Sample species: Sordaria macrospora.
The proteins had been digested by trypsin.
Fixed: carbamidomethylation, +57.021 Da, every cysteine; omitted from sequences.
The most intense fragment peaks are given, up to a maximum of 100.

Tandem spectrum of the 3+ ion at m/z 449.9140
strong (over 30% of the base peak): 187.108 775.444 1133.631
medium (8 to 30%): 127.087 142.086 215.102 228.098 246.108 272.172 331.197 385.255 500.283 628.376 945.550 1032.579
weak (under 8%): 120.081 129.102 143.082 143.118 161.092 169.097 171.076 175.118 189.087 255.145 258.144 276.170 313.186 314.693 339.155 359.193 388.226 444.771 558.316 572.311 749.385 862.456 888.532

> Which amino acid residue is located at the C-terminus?
Arginine, symbol R.

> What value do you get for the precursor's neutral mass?
1346.720 Da, the result of (m/z minus 1.00728) times 3.

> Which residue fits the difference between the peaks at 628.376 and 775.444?
The match is phenylalanine (F): gap 147.068, residue mass 147.068.

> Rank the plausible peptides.
1. DVTSGIFKDIPR [99%]

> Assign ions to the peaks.
120.081 is imm(F), 161.092 is int(TS-CO), 171.076 is int(TS-H2O), 175.118 is y1, 187.108 is a2, 189.087 is int(TS), 215.102 is b2, 228.098 is int(TSG-H2O), 246.108 is int(TSG), 255.145 is y2-NH3, 258.144 is int(SGI), 272.172 is y2, 276.170 is int(FK), 314.693 is y5^2, 359.193 is int(TSGI), 385.255 is y3, 388.226 is y6^2, 444.771 is y7^2, 500.283 is y4, 558.316 is y10-H2O^2, 628.376 is y5, 775.444 is y6, 888.532 is y7, 945.550 is y8, 1032.579 is y9, 1133.631 is y10

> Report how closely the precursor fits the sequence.
The calculated m/z comes out at 449.9137, for an error of +0.6 ppm.

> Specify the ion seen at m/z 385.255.
m/z 385.255, ion y3, the last 3 residues (IPR), charge 1+.